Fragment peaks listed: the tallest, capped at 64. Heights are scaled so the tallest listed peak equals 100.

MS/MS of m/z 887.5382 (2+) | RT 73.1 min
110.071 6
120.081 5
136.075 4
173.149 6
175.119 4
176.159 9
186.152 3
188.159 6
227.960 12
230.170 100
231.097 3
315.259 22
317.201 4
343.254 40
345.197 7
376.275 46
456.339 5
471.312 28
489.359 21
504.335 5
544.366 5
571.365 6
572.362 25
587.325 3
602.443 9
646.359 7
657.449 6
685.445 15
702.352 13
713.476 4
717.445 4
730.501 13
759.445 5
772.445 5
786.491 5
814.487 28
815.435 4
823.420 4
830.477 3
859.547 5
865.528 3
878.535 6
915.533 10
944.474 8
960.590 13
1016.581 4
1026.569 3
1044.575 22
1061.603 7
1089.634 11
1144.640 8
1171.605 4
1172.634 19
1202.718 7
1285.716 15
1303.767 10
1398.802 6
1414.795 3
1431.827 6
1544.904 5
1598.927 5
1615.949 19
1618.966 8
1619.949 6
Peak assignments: 230.170 tag ion, 231.097 int(ET), 315.259 a1, 343.254 b1, 376.275 y1, 471.312 b2, 489.359 y2, 544.366 a3, 572.362 b3, 602.443 y3, 657.449 a4, 685.445 b4, 713.476 y4-NH3, 730.501 y4, 786.491 a5, 814.487 b5, 859.547 y5, 878.535 parent-H2O(2+), 915.533 b6, 960.590 y6, 1016.581 a7, 1026.569 b7-H2O, 1044.575 b7, 1089.634 y7, 1144.640 a8, 1172.634 b8, 1202.718 y8, 1285.716 b9, 1303.767 y9, 1398.802 b10, 1414.795 y10-NH3, 1431.827 y10
Peptide: [+229.1629]-LQTLETEQLLK[+229.1629]
Conf.: 99%
Formula: C74[13C]8H142N16[15N]2O24; Monoisotopic mass: 1773.0653 Da; Precursor error: -2.0 ppm; Matched intensity: 73%; Bonds covered: 10 of 10; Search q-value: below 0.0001

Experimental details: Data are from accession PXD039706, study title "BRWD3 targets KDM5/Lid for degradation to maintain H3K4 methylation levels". Sample origin: Drosophila melanogaster. Recorded for this sample: material: embryos; time: 18-24 h after egg laying; extract: anti-HA immunoprecipitation; mixed conditions: BRWD3-HA IP and Oregon-R control IP, 3 replicates each. Proteins were cut into peptides with trypsin. The instrument in this experiment was Orbitrap Fusion; ions were fragmented by HCD.